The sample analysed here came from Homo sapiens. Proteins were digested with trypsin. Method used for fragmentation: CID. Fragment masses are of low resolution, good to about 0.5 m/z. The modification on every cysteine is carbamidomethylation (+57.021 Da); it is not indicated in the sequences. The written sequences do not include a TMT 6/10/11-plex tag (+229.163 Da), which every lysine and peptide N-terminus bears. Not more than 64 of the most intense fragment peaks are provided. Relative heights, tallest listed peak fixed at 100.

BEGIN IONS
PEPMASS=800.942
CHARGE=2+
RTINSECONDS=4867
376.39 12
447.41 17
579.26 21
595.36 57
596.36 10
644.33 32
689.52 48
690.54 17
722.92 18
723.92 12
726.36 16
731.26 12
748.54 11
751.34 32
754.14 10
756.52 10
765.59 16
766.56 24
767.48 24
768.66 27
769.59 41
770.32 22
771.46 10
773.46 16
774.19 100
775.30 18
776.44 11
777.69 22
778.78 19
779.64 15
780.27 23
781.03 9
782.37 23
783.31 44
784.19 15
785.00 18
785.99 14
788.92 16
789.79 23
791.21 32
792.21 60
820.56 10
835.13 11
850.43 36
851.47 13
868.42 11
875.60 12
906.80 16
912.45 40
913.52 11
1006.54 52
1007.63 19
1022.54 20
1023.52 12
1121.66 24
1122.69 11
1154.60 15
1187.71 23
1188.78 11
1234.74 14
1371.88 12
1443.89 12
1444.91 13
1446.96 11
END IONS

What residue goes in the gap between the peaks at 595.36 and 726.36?
The gap comes to 131.00. The residue that fits is methionine (M), residue mass 131.04.

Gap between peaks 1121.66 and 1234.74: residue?
It works out to 113.08, which fits leucine or isoleucine (L/I) (residue mass 113.08).

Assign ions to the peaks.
{"prec-H2O 2+": 792.21, "b3": 595.36, "y7": 1006.54, "y4": 689.52, "b6": 912.45, "y8": 1121.66, "y7 isotope": 1007.63, "y4 isotope": 690.54, "y2": 447.41, "b4": 726.36, "b8": 1154.60, "y9": 1234.74, "y6": 875.60, "y1": 376.39, "y8 isotope": 1122.69, "b6 isotope": 913.52, "b3 isotope": 596.36}

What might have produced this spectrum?
HLDMADLEAK
How sure: almost certain, 99%

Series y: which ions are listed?
y1, y2, y4, y6, y7, y8 and y9.

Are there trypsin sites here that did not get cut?
Missed cleavages: none.

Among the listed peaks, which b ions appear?
b3, b4, b6 and b8.

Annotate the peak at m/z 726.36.
The peak at m/z 726.36 is assigned to b4, which represents the first 4 residues (HLDM), charge 1+.